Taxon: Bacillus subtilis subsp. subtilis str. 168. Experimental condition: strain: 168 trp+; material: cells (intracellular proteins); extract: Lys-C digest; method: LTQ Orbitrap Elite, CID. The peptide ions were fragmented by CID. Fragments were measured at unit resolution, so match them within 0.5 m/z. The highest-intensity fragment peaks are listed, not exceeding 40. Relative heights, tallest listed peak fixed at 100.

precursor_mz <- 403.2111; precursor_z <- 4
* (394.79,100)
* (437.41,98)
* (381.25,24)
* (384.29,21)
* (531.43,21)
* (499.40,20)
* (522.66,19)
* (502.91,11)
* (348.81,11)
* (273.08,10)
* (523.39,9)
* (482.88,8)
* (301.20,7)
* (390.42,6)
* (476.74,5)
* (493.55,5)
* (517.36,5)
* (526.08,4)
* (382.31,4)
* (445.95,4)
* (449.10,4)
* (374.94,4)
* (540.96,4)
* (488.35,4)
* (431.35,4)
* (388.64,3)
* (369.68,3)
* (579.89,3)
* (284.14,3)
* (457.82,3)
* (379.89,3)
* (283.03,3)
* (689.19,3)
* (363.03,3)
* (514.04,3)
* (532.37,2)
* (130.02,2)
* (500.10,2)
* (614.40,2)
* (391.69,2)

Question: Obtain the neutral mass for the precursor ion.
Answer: 1608.815 Da, where the mass equals 4 times (m/z − 1.00728).

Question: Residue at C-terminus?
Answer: The residue is lysine (K).

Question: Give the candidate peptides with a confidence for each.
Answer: NWTQIRDFPAPHK
How sure: near certain, 99%

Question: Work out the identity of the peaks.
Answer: 273.08 (a_2), 301.20 (b_2), 348.81 (y_6^2+), 381.25 (y_3), 382.31 (y_3 isotope), 384.29 (b_3-H2O), 437.41 (y_11^3+), 457.82 (b_7^2+), 499.40 (y_12^3+), 522.66 (b_8-H2O^2+ or b_8-NH3^2+), 531.43 (b_8^2+), 540.96 (y_9^2+), 579.89 (b_9^2+)

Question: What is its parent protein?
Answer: Lactate utilization protein B (lutB, O07021), residues 447 to 459.

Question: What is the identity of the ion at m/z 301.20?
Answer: The signal at m/z 301.20 is annotated b_2: the first 2 residues (NW), charge 1+.